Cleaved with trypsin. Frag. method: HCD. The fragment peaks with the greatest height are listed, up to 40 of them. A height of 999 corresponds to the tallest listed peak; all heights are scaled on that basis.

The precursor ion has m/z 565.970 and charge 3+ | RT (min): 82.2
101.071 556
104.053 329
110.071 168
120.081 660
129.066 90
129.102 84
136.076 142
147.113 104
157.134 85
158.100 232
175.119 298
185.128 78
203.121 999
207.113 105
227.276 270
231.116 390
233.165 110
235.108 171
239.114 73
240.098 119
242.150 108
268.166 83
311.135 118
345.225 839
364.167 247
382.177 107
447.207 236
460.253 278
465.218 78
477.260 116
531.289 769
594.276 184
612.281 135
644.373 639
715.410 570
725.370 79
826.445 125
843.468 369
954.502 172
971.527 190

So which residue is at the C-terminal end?
R = arginine.

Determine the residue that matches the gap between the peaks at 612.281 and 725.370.
The distance between the peaks is 113.089, which fits the residue mass of leucine or isoleucine (L/I), 113.084.

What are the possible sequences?
- MVFSFIQQALADGLR (99%)

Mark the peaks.
203.121 → a2
345.225 → y3
531.289 → y5
120.081 → imm F
644.373 → y6
715.410 → y7
101.071 → imm Q
231.116 → b2
843.468 → y8
104.053 → imm M
175.119 → y1
460.253 → y4
364.167 → internal FSF-H2O
447.207 → b4-H2O
971.527 → y9
594.276 → b5-H2O
954.502 → y9-NH3
235.108 → internal FS
612.281 → b5
826.445 → y8-NH3
477.260 → y9-H2O 2+
242.150 → internal IQ
382.177 → internal FSF
207.113 → internal FS-CO
157.134 → internal AL-CO
725.370 → b6
185.128 → internal AL
465.218 → b4

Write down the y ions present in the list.
y1, y3, y4, y5, y6, y7, y8 and y9.